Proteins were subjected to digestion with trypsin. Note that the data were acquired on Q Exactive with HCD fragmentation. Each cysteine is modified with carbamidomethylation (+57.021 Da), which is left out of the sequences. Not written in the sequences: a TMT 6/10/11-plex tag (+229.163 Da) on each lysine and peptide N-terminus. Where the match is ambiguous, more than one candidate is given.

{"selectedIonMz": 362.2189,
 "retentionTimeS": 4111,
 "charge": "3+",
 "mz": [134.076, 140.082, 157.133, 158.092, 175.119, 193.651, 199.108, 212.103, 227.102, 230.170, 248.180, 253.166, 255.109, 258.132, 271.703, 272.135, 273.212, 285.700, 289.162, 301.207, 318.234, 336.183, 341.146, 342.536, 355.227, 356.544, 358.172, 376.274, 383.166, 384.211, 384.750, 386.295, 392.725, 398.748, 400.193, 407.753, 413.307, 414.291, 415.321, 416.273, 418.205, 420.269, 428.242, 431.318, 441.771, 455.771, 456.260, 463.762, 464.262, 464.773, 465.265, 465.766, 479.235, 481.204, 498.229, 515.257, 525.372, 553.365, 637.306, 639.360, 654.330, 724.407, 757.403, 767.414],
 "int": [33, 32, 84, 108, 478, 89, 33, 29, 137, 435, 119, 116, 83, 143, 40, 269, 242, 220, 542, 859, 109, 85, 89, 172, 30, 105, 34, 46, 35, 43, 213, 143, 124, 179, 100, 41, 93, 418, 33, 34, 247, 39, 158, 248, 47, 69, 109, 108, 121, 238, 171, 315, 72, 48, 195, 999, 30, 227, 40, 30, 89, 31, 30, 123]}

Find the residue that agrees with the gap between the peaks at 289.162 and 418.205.
With a residue mass of 129.043, glutamate (E) matches the gap of 129.043.

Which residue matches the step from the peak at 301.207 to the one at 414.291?
The match is leucine or isoleucine (L/I): gap 113.084, residue mass 113.084.

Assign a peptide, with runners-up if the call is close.
AIRPENR, probability 99%

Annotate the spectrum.
* 158.092 = y(1)-NH3
* 175.119 = y(1)
* 199.108 = PE-CO internal
* 227.102 = PE internal
* 230.170 = tag ion
* 258.132 = y(4) 2+
* 272.135 = y(2)-NH3
* 273.212 = a(1)
* 285.700 = b(3) 2+
* 289.162 = y(2)
* 301.207 = b(1)
* 336.183 = y(5) 2+
* 341.146 = PEN internal
* 356.544 = parent-NH3 3+
* 384.211 = y(6)-NH3 2+
* 386.295 = a(2)
* 392.725 = y(6) 2+
* 398.748 = b(5) 2+
* 400.193 = y(3)-H2O
* 414.291 = b(2)
* 418.205 = y(3)
* 455.771 = b(6) 2+
* 498.229 = y(4)-NH3
* 515.257 = y(4)
* 553.365 = b(3)-NH3
* 654.330 = y(5)-NH3
* 767.414 = y(6)-NH3